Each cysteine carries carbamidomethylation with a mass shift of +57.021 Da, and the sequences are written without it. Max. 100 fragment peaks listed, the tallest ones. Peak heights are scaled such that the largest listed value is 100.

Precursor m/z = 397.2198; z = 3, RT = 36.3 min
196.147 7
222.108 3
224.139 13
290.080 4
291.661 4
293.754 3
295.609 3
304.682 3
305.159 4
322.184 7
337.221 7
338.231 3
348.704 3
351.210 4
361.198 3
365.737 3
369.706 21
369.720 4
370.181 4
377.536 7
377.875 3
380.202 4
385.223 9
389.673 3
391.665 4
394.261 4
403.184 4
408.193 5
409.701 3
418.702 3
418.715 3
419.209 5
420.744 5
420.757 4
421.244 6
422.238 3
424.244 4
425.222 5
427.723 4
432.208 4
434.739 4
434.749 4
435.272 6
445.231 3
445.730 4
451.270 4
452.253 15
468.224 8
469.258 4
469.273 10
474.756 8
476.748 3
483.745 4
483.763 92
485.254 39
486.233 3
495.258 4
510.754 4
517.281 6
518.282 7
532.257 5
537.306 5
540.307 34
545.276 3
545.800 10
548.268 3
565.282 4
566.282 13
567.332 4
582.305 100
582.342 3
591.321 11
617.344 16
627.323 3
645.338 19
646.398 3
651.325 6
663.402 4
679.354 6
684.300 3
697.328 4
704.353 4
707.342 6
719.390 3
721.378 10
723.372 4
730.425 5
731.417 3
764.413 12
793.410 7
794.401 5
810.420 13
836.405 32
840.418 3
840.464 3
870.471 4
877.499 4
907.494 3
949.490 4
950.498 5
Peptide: no confident match
Precursor neutral mass: 1188.638 Da

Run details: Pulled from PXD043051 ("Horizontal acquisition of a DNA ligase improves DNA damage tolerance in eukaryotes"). The origin of the sample is Adineta vaga. The sample: material: whole animal soluble protein extract. Peptides were generated by digestion with trypsin. The data come from timsTOF Pro.